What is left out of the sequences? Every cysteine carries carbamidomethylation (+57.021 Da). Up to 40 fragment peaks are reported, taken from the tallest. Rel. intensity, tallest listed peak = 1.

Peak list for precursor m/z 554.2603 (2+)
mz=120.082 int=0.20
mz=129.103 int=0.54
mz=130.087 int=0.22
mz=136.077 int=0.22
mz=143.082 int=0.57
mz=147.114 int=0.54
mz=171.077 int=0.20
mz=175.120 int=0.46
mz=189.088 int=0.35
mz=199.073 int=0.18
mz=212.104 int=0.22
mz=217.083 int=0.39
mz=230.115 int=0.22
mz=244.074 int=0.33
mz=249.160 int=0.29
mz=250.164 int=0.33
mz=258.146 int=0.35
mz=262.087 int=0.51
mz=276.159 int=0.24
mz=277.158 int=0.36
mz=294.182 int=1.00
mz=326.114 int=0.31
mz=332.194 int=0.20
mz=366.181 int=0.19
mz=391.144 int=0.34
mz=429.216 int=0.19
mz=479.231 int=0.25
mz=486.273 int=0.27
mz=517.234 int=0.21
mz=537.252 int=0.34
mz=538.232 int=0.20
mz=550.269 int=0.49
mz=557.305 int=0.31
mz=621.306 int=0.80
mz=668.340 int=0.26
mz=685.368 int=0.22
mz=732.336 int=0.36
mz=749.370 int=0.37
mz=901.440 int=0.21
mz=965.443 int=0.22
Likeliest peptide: AASEQAAM(+15.99)NAK (0.99)
Intensity explained: 45%
Backbone bonds with an ion: 8 of 10
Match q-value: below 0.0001
Stretches of unproven order: N9-A10
Ion assignments: 129.10 y1-H2O, 130.09 y1-NH3, 143.08 b2, 147.11 y1, 212.10 b3-H2O, 230.12 b3, 332.19 y3, 479.23 y4, 486.27 y5-CH4SO, 550.27 y5, 557.31 y6-CH4SO, 621.31 y6, 685.37 y7-CH4SO, 732.34 y7-NH3, 749.37 y7, 901.44 y9-CH4SO, 965.44 y9

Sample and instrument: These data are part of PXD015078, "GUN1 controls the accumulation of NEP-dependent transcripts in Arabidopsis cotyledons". Source species: Arabidopsis thaliana. Recorded for this sample: strain: Col-0; genotype: wild type; material: seedlings (cotyledons); treatment: lincomycin; time: 6 days after sowing; extract: soluble protein fraction. Protease for the digest: trypsin. Mass spectrometer used: Q Exactive.